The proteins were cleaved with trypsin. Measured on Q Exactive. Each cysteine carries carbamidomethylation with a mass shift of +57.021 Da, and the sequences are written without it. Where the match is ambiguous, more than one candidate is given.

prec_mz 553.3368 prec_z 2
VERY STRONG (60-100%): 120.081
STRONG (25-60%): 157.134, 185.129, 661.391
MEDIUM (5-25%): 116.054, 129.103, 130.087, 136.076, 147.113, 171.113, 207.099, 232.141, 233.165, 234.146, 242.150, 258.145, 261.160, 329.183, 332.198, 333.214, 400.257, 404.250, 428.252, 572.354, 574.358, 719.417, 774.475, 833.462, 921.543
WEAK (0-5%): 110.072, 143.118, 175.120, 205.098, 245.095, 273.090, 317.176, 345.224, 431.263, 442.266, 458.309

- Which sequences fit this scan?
  ALFLSGLAVSK - very high, 99%

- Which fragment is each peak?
  120.081 = F immonium | 129.103 = y1-H2O | 130.087 = y1-NH3 | 143.118 = internal GL-CO | 147.113 = y1 | 157.134 = a2 | 171.113 = internal GL | 185.129 = b2 | 233.165 = internal LF-CO | 234.146 = y2 | 242.150 = internal GLA | 258.145 = internal LSG | 261.160 = internal LF | 329.183 = internal SGLA | 332.198 = b3 | 333.214 = y3 | 404.250 = y4 | 574.358 = y6 | 661.391 = y7 | 774.475 = y8 | 921.543 = y9

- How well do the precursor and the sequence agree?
  By calculation the m/z is 553.3344, which means an error of +4.3 ppm.